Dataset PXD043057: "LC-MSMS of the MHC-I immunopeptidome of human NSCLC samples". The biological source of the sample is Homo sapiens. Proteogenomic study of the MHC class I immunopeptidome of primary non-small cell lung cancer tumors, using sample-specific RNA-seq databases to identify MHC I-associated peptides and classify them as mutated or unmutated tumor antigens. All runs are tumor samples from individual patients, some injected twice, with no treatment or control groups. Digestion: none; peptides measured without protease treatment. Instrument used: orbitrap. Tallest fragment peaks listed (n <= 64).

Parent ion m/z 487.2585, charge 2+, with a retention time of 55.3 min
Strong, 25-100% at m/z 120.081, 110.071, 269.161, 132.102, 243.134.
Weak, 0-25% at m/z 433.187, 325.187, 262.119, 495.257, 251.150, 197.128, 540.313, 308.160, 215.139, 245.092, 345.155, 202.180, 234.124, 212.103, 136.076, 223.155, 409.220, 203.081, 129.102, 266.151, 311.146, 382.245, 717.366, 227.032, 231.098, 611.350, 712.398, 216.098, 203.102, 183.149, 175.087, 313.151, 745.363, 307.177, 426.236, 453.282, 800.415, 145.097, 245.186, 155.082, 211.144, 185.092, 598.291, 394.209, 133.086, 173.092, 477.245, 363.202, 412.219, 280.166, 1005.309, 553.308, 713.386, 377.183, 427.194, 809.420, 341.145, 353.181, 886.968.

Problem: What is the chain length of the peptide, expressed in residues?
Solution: The peptide has 9 residues.

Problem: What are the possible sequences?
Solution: FNTASALHL (confident)

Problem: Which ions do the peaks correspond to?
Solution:
- 110.071: H immonium
- 120.081: F immonium
- 132.102: y1
- 145.097: internal-TA-CO
- 155.082: internal-TA-H2O
- 173.092: internal-TA
- 216.098: internal-NT
- 234.124: a2
- 245.092: b2-NH3
- 251.150: y2-H2O
- 262.119: b2
- 269.161: y2
- 345.155: b3-H2O
- 382.245: y3
- 409.220: internal-SALH
- 453.282: y4
- 540.313: y5
- 611.350: y6
- 712.398: y7
- 809.420: y8-NH3

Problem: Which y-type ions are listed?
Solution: y1, y2, y3, y4, y5, y6 and y7.

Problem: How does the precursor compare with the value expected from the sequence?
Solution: The calculated m/z comes out at 487.2587, for an error of -0.4 ppm.

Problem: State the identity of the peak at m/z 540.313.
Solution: m/z 540.313: y5, the last 5 residues (SALHL), charge 1+.